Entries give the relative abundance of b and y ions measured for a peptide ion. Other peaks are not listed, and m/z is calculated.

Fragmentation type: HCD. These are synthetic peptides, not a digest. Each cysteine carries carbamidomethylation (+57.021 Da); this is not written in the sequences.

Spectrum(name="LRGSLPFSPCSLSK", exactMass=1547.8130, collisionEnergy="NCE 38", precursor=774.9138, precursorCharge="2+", Mz=[147.113, 234.145, 270.192, 327.214, 347.229, 414.246, 429.745, 434.261, 478.272, 527.330, 558.287, 594.292, 624.383, 691.344, 771.451, 778.376, 858.483, 925.445, 1022.498, 1115.567, 1202.599, 1315.683, 1402.715], I=[35, 69, 9, 3, 12, 9, 15, 20, 5, 52, 5, 6, 3, 37, 42, 12, 100, 2, 15, 11, 21, 8, 5], label=["y1", "y2", "b2", "b3", "y3", "b4", "b8++", "y4", "b9++", "b5", "b10++", "y5", "b6", "y6", "b7", "y7", "b8", "y8", "y9", "b10", "b11", "b12", "b13"])

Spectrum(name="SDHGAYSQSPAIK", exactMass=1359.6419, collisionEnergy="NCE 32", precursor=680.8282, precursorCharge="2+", Mz=[147.113, 260.197, 331.234, 340.125, 397.147, 428.287, 467.188, 468.184, 515.319, 515.715, 551.233, 579.799, 631.247, 637.312, 643.377, 718.279, 730.409, 846.338, 893.473, 933.370, 964.510, 1021.531, 1030.422, 1101.460, 1158.590, 1214.544], I=[56, 28, 12, 48, 36, 63, 5, 38, 22, 11, 9, 100, 24, 9, 4, 8, 31, 12, 43, 26, 28, 91, 26, 36, 3, 21], label=["y1", "y2", "y3", "b3", "b4", "y4", "b9++", "b5", "y5", "b10++", "b11++", "y11++", "b6", "y12++", "y6", "b7", "y7", "b8", "y8", "b9", "y9", "y10", "b10", "b11", "y11", "b12"])

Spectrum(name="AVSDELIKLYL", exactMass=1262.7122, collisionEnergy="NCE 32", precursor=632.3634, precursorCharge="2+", Mz=[132.102, 171.113, 258.145, 295.165, 373.172, 408.249, 428.742, 502.214, 536.344, 615.298, 649.428, 728.383, 762.512, 856.477, 891.555, 969.562, 1006.582, 1093.614, 1132.625], I=[34, 100, 14, 54, 8, 7, 2, 14, 87, 35, 46, 29, 19, 13, 13, 61, 10, 49, 10], label=["y1", "b2", "b3", "y2", "b4", "y3", "b8++", "b5", "y4", "b6", "y5", "b7", "y6", "b8", "y7", "b9", "y8", "y9", "b10"])

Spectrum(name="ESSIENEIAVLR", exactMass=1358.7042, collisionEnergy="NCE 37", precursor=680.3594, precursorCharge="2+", Mz=[175.119, 217.082, 288.203, 304.114, 387.271, 417.198, 458.309, 571.393, 700.435, 814.478, 943.521, 1056.605, 1143.637, 1230.669], I=[53, 8, 31, 13, 19, 2, 53, 51, 31, 73, 100, 15, 15, 2], label=["y1", "b2", "y2", "b3", "y3", "b4", "y4", "y5", "y6", "y7", "y8", "y9", "y10", "y11"])

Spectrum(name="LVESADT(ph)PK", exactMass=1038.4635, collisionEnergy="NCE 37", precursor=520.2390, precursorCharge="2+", Mz=[147.113, 213.160, 244.166, 425.180, 540.207, 611.244, 698.276, 827.318, 926.387], I=[32, 48, 100, 12, 12, 17, 43, 42, 19], label=["y1", "b2", "y2", "y3", "y4", "y5", "y6", "y7", "y8"])

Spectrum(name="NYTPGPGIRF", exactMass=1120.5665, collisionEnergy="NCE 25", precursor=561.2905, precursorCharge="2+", Mz=[278.114, 295.176, 322.187, 372.214, 379.161, 422.737, 589.346, 646.367, 743.420, 844.468], I=[40, 1, 1, 18, 23, 15, 5, 5, 100, 25], label=["b2", "y5++", "y2", "y7++", "b3", "y8++", "y5", "y6", "y7", "y8"])

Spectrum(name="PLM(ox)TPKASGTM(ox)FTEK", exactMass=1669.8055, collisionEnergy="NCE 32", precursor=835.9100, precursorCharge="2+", Mz=[147.113, 211.144, 276.155, 358.180, 377.203, 378.210, 415.192, 459.227, 524.271, 556.280, 558.274, 574.278, 606.800, 647.812, 657.324, 671.307, 684.375, 698.336, 730.842, 787.384, 829.376, 916.408, 987.445, 1000.513, 1115.540, 1212.593, 1313.641], I=[47, 88, 31, 100, 52, 5, 11, 49, 31, 5, 5, 12, 29, 6, 24, 12, 6, 4, 23, 9, 10, 25, 31, 9, 12, 81, 20], label=["y1", "b2", "y2", "b3", "y3", "b7++", "y7++", "b4", "y4", "b5", "y10++", "b11++", "y11++", "b12++", "y12++", "y5", "b6", "b13++", "y13++", "y14++", "y7", "y8", "y9", "b10", "y10", "y11", "y12"])

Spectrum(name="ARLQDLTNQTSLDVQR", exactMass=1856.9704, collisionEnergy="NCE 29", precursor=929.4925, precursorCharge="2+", Mz=[402.246, 584.315, 1274.670, 1456.739], I=[100, 100, 67, 100], label=["y3", "b5", "y11", "b13"])